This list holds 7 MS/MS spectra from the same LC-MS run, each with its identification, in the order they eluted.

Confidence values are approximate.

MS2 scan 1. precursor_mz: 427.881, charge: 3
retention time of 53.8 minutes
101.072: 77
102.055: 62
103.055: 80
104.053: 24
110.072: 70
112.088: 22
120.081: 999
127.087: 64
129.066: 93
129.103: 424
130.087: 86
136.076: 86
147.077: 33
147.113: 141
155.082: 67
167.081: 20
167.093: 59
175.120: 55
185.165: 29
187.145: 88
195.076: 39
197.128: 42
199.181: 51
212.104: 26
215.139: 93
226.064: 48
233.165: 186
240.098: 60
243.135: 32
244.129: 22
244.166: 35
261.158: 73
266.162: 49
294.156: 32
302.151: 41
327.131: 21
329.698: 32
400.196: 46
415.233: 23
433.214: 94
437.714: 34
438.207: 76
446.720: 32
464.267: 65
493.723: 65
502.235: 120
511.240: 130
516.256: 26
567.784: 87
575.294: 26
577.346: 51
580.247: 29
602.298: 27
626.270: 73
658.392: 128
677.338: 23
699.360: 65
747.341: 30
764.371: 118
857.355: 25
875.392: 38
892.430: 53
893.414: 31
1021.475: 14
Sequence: FLEQSMRENK
Reliability: secure, 99%
Assigned peaks: 101.07 (immonium Q), 102.06 (immonium E), 104.05 (immonium M), 112.09 (immonium R-NH3), 120.08 (immonium F), 129.10 (y1-H2O), 130.09 (y1-NH3), 147.11 (y1), 215.14 (int(LE-CO)), 233.17 (a2), 243.14 (int(LE)), 244.13 (y2-NH3), 261.16 (b2), 400.20 (int(REN)), 437.71 (b7-H2O 2+), 438.21 (b7-NH3 2+), 446.72 (b7 2+), 502.24 (b8-H2O 2+), 511.24 (b8 2+), 567.78 (y9 2+), 677.34 (y5), 747.34 (y6-NH3), 764.37 (y6), 875.39 (b7-NH3), 892.43 (b7), 1021.48 (b8)

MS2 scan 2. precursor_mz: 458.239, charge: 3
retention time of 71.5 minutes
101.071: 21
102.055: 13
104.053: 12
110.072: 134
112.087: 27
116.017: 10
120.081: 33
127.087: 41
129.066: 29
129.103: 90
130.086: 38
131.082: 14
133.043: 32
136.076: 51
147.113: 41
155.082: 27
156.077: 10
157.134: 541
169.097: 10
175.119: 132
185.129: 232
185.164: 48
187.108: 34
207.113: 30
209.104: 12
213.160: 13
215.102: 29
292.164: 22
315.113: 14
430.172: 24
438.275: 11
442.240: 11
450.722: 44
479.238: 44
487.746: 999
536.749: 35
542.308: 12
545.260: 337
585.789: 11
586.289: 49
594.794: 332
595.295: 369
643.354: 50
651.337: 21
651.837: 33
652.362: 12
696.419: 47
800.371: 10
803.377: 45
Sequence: ALVDGPC(+57.02)TQ(+0.98)VRR
Reliability: probable, 90%
Assigned peaks: 112.09 (immonium R-NH3), 127.09 (int(GP-CO)), 133.04 (immonium C(cam)), 155.08 (int(GP)), 157.13 (a2), 175.12 (y1), 185.13 (b2), 185.16 (int(LV-CO)), 187.11 (int(VD-CO)), 213.16 (int(LV)), 215.10 (int(VD)), 315.11 (int(GPC(+57.02))), 450.72 (y7-NH3 2+), 479.24 (y8-NH3 2+), 487.75 (y8 2+), 536.75 (y9-NH3 2+), 542.31 (y4-NH3), 545.26 (y9 2+), 585.79 (y10-H2O 2+), 594.79 (y10 2+), 595.30 (y10 2+ M+1), 643.35 (y5-NH3), 651.34 (y11 2+), 651.84 (y11 2+ M+1), 803.38 (y6-NH3)

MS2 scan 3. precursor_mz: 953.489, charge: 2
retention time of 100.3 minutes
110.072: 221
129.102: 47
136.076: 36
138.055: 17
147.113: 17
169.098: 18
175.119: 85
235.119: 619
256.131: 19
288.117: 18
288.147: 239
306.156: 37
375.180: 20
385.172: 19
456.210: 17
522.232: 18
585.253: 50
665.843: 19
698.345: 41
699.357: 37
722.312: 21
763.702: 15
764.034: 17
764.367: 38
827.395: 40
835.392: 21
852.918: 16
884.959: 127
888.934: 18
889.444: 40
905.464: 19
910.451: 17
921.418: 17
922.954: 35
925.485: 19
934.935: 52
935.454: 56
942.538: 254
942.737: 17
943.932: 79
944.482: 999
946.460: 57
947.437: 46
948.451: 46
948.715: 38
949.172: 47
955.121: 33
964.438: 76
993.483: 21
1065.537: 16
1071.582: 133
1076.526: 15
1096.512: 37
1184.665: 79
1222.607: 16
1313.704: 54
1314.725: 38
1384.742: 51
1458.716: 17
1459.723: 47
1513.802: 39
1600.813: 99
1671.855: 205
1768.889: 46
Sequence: HPASEAEIQ(+0.98)PQTQVTLR
Reliability: secure, 99%
Assigned peaks: 110.07 (immonium H), 169.10 (int(PA)), 175.12 (y1), 235.12 (b2), 256.13 (int(PAS)), 288.12 (int(ASE)), 288.15 (b3-H2O), 306.16 (b3), 375.18 (b4-H2O), 385.17 (int(PASE)), 456.21 (int(Q(+0.98)PQT)), 522.23 (b5), 585.25 (int(PASEAE)), 722.31 (b7), 835.39 (b8), 884.96 (y16 2+), 942.54 (y8), 944.48 (precursor-H2O 2+), 964.44 (b9), 1071.58 (y9), 1184.67 (y10), 1313.70 (y11), 1384.74 (y12), 1600.81 (y14), 1671.86 (y15)

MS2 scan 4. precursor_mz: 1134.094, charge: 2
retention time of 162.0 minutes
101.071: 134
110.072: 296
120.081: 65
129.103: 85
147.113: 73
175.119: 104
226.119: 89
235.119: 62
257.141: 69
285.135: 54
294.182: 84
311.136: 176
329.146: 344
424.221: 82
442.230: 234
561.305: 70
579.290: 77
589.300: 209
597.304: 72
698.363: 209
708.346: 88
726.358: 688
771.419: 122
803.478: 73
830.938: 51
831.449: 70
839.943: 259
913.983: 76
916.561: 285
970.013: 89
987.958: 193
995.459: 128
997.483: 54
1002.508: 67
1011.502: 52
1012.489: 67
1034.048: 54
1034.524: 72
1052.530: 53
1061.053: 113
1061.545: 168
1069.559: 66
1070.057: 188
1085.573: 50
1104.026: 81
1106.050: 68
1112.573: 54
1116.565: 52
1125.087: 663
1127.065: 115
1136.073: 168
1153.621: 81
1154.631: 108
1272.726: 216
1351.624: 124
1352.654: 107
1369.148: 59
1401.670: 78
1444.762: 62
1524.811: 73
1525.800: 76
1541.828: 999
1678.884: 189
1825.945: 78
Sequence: EAQLFHPGDLQDLSNRVTVK
Reliability: secure, 99%
Assigned peaks: 101.07 (immonium Q), 110.07 (immonium H), 120.08 (immonium F), 129.10 (y1-H2O), 147.11 (y1), 235.12 (int(HP)), 257.14 (int(FH-CO)), 285.14 (int(FH)), 311.14 (b3-H2O), 329.15 (b3), 424.22 (b4-H2O), 442.23 (b4), 561.31 (a5), 589.30 (b5), 698.36 (a6), 708.35 (b6-H2O), 726.36 (b6), 771.42 (y14 2+), 803.48 (y7), 830.94 (y15-H2O 2+), 831.45 (y15-NH3 2+), 839.94 (y15 2+), 916.56 (y8), 970.01 (y17 2+), 995.46 (b9), 1002.51 (b18-H2O 2+), 1011.50 (b18 2+), 1034.05 (y18 2+), 1052.53 (b19-NH3 2+), 1061.05 (b19 2+), 1069.56 (y19 2+), 1125.09 (precursor-H2O 2+), 1272.73 (y11), 1351.62 (b12), 1444.76 (y13), 1524.81 (y14-NH3), 1541.83 (y14), 1678.88 (y15), 1825.95 (y16)

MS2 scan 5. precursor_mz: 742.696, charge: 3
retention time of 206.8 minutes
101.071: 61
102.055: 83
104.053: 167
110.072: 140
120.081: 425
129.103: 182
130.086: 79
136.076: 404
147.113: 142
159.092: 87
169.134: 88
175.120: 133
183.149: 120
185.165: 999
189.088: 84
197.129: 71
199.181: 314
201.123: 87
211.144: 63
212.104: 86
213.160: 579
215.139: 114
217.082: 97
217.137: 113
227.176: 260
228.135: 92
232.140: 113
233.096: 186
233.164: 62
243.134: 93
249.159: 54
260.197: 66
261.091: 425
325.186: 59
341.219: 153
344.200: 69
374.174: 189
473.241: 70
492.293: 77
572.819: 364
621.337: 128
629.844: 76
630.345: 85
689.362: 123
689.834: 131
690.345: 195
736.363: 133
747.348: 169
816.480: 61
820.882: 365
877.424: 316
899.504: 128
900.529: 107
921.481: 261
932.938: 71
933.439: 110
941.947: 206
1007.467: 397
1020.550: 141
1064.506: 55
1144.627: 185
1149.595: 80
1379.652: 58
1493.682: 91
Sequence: VIMELFDNDQ(+0.98)VGKDEFLGR
Reliability: probable, 90%
Competing matches: VIMELFDN(+0.98)DQVGKDEFLGR [outside chance, 10%]
Positional isomers that this scan does not fully resolve.
Assigned peaks (top candidate): 102.06 (immonium E), 104.05 (immonium M), 120.08 (immonium F), 175.12 (y1), 185.17 (a2), 213.16 (b2), 215.14 (int(EL-CO)), 232.14 (y2), 233.10 (int(ME-CO)), 243.13 (int(EL)), 261.09 (int(ME)), 344.20 (b3), 374.17 (int(IME)), 473.24 (b4), 492.29 (y4), 621.34 (y5), 689.83 (y12 2+), 736.36 (y6), 747.35 (y13 2+), 820.88 (y14 2+), 877.42 (y15 2+), 921.48 (y8), 932.94 (y16-H2O 2+), 933.44 (y16-NH3 2+), 941.95 (y16 2+), 1007.47 (y17 2+), 1020.55 (y9), 1149.60 (y10), 1493.68 (y13)

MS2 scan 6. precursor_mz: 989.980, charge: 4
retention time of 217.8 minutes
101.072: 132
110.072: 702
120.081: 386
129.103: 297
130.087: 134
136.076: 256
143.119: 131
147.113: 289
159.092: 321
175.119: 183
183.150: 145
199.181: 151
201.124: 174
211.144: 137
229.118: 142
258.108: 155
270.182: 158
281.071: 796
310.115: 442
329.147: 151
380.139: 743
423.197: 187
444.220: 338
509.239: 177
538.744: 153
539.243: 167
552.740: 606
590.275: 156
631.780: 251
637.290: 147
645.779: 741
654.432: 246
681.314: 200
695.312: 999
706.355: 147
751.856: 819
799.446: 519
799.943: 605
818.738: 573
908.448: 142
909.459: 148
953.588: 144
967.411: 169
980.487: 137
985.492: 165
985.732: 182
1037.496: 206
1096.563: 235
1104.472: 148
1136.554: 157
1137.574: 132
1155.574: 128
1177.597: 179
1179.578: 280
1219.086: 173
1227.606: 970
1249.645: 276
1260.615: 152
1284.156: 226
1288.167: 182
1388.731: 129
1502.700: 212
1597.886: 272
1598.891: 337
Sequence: DGHLDGSEVGHWVLPPAQDQPLVEANHLLHESDTDK picked at isotope +1
Reliability: probable, 90%
Assigned peaks: 101.07 (immonium Q), 110.07 (immonium H), 129.10 (y1-H2O), 130.09 (y1-NH3), 147.11 (y1), 159.09 (immonium W), 183.15 (int(LP-CO)), 201.12 (int(LD-CO)), 211.14 (int(LP)), 229.12 (int(LD)), 310.12 (b3), 423.20 (b4), 509.24 (int(PPAQD)), 552.74 (b11 2+), 645.78 (b12 2+), 695.31 (b13 2+), 751.86 (b14 2+), 818.74 (y22 3+), 909.46 (y16 2+), 967.41 (b10), 1104.47 (b11), 1219.09 (y22-NH3 2+), 1227.61 (y22 2+), 1284.16 (y23 2+), 1502.70 (b14)

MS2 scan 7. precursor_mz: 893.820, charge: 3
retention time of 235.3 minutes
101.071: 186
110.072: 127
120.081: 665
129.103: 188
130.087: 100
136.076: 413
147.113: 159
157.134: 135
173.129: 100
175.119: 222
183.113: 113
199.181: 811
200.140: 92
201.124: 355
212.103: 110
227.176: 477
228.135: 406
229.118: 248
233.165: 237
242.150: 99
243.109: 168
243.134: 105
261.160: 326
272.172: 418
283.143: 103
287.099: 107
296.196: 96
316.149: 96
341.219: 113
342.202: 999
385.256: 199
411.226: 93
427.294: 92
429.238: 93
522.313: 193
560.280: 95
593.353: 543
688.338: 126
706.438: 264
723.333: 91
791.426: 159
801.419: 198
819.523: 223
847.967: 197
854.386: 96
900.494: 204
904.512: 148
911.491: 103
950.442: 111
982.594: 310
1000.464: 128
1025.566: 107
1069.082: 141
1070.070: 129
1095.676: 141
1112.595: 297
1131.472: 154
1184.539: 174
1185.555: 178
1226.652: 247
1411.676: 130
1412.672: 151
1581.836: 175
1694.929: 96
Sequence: LLDLSSNQLIDENQLYLIAHLPR picked at isotope +1
Reliability: probable, 90%
Assigned peaks: 101.07 (immonium Q), 110.07 (immonium H), 136.08 (immonium Y), 173.13 (int(LS-CO)), 175.12 (y1), 183.11 (int(LS-H2O)), 199.18 (a2), 201.12 (int(LS)), 227.18 (b2), 229.12 (int(LD)), 242.15 (int(QL)), 243.11 (int(NQ)), 272.17 (y2), 316.15 (int(DLS)), 342.20 (b3), 385.26 (y3), 429.24 (int(LDLS)), 522.31 (y4), 593.35 (y5), 706.44 (y6), 791.43 (y13 2+), 819.52 (y7), 847.97 (y14 2+), 904.51 (y15 2+), 982.59 (y8), 1025.57 (y17 2+), 1069.08 (y18 2+), 1095.68 (y9), 1112.60 (y19 2+), 1226.65 (y21 2+), 1581.84 (y13), 1694.93 (y14)

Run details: Taxonomy: Homo sapiens. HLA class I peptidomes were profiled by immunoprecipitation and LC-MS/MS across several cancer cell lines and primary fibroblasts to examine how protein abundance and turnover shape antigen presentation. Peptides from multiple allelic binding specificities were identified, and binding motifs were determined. Experimental condition: material: cells; extract: HLA class I bound peptides (immunoprecipitation); fraction: SCX fraction 2. MS2 fragmentation method: HCD.